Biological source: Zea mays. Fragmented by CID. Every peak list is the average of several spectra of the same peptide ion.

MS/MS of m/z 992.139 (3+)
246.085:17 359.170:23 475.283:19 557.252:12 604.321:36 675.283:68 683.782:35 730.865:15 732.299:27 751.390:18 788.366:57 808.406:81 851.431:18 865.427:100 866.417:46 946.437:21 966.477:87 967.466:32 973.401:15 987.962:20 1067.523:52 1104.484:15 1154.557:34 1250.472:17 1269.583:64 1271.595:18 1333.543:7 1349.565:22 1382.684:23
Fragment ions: 475.283 -> y5+ | 604.321 -> y6+ | 751.390 -> y7+ | 808.406 -> y8+ | 865.427 -> y9+ | 966.477 -> y10+ | 1067.523 -> y11+ | 1154.557 -> y12+ | 1269.583 -> y13+ | 866.417 -> y9+ iso1 | 967.466 -> y10+ iso1
Candidate peptides:
  N[+0.9840]M[+15.9949]ITGTSQADC[+57.0215]AVLIIDSTTGGFEAGISK: toss-up, 55%
  NM[+15.9949]ITGTSQ[+0.9840]ADC[+57.0215]AVLIIDSTTGGFEAGISK: long shot, 35%
Source protein: Elongation factor 1-alpha (EF1A, Q41803)
Position in protein: 101-129
Species: Zea mays